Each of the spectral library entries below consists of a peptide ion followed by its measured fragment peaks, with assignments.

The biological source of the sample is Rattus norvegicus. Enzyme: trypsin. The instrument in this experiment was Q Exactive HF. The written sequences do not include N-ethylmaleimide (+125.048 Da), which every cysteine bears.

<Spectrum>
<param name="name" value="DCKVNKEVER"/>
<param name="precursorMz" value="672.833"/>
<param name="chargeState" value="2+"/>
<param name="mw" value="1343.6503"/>
<productMz>110.071 129.102 130.086 147.112 159.076 175.119 185.128 200.139 204.134 223.108 240.134 242.150 253.129 270.181 295.213 302.526 303.203 304.164 313.224 316.097 344.091 357.159 371.191 375.233 390.199 403.228 412.221 442.263 456.229 472.186 489.265 492.781 499.265 501.290 527.285 532.272 553.245 557.331 559.292 561.297 571.254 593.312 606.807 607.307 615.319 637.835 641.814 654.803 655.377 660.368 662.810 663.318 664.322 675.338 757.386 774.410 804.391 856.455 873.477 905.432 1001.566 1016.457 1033.487 1146.576</productMz>
<intensity>3.0 100.0 2.9 6.3 7.6 26.5 2.7 16.8 3.5 5.0 4.4 3.0 3.2 3.6 4.4 2.7 6.1 3.0 4.9 12.8 4.6 6.7 3.5 3.1 2.7 6.1 3.4 3.2 2.8 3.8 3.9 3.6 3.1 18.9 3.9 12.2 4.6 4.3 4.1 3.3 11.5 4.0 5.3 5.3 29.1 3.5 5.6 3.1 2.9 10.8 4.6 8.8 12.0 4.7 5.7 38.6 6.5 3.1 36.6 15.9 8.1 3.7 14.1 16.9</intensity>
<assignment>"" "" "" "" "" "y1" "" "" "" "" "" "" "" "" "" "" "" "y2" "" "a2" "b2" "int(CK)" "" "" "" "y3" "" "" "int(CKV)" "b3" "" "y8-NH3^2" "" "y8^2" "" "y4" "b4-H2O" "" "" "" "b4" "" "y9-NH3^2" "y9-NH3^2 isotope" "y9^2" "" "" "" "" "y5" "" "" "precursor-NH3^2" "" "y6-NH3" "y6" "" "y7-NH3" "y7" "" "y8" "" "" ""</assignment>
</Spectrum>
Confidence: 0.99